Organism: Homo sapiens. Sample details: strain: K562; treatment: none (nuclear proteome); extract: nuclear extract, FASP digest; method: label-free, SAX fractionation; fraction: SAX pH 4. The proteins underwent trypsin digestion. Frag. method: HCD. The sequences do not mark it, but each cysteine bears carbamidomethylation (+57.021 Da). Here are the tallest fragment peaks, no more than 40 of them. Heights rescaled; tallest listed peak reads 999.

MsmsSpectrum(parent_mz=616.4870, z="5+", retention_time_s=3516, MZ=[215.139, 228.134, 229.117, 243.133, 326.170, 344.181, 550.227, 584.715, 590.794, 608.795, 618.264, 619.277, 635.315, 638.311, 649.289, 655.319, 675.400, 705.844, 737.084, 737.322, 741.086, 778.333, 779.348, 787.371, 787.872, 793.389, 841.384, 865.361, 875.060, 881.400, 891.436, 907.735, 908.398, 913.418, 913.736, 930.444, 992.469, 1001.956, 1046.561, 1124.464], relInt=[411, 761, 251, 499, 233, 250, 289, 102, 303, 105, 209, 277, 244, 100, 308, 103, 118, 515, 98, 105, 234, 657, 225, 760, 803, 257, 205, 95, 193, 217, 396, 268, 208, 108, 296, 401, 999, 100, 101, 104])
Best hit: VQIDTFKENEN[Deamidated]GEYTEHLHSASCQIK
Confidence in the match: likely
Close rivals: VQIDTFKEN[Deamidated]ENGEYTEHLHSASCQIK (long shot); VQ[Deamidated]IDTFKENENGEYTEHLHSASCQIK (long shot)
These differ only in where the modification sits.
Protein: Alpha-globin transcription factor CP2 (TFCP2, Q12800)
Location: 211-236
Protein's organism: Homo sapiens
Neutral mass: 3077.399 Da
Peak identities, taking the likeliest candidate: 635.315 y5, 793.389 y7 +SA, 930.444 y8 +H, 590.794 y10(2+) +HL, 655.319 y11(2+) +E, 705.844 y12(2+) +T, 787.371 y13(2+) +Y, 841.384 y21(3+), 875.060 y22(3+) +T, 913.418 y23(3+) +D, 228.134 b2 +VQ, 787.872 y13(2+) 13C